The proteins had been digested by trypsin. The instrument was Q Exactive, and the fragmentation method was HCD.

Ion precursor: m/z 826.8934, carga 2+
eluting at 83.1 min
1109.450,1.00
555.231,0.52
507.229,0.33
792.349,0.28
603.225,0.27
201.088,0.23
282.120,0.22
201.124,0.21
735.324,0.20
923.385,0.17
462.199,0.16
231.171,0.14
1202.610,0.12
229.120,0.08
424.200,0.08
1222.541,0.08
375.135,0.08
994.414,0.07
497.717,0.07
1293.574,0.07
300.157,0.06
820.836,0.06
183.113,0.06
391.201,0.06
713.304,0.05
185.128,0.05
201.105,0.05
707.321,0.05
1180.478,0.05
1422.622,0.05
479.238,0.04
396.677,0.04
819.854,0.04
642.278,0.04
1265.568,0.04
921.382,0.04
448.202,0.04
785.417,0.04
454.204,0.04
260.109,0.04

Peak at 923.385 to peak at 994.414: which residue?
The residue matching the gap of 71.029 is alanine (A), residue mass 71.037.

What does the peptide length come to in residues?
It has 17 residues.

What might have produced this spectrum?
SGHPGAPMGMADIAEVL
Estimated confidence: almost certain, 99%

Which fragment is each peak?
1109.450 = b12, 555.231 = b12++, 507.229 = b6, 792.349 = b9, 603.225 = int PMGMAD, 201.088 = int AE, 282.120 = b3, 201.124 = int DI-CO, 735.324 = b8, 923.385 = b10, 462.199 = b10++, 231.171 = y2, 229.120 = int DI, 1222.541 = b13, 375.135 = int GMAD, 994.414 = b11, 497.717 = b11++, 1293.574 = b14, 300.157 = int ADI, 185.128 = int IA, 1422.622 = b15, 479.238 = a6, 396.677 = b9++, 260.109 = int GMA

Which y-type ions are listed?
y2.